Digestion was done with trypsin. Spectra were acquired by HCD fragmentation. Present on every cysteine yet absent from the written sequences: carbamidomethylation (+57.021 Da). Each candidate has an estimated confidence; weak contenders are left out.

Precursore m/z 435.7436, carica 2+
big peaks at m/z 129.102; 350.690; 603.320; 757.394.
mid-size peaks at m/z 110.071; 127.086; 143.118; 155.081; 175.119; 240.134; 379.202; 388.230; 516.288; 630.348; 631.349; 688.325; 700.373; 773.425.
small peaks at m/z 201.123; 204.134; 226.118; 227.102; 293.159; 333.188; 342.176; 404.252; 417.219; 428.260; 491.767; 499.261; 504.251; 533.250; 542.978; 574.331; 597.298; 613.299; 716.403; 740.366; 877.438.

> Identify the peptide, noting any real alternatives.
LGPSQNVR
Confidence in the match: confident, 99%

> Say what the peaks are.
y1 175.119 | y3 388.230 | y4 516.288 | y5 603.320 | y6 700.373 | y6²⁺ 350.690 | y7 757.394 | y7²⁺ 379.202 | b6 597.298 | y4-NH3 499.261 | y5-H2O²⁺ 293.159 | y6-NH3²⁺ 342.176 | y7-NH3 740.366 | a2 143.118 | int. GP-CO 127.086 | int. GP 155.081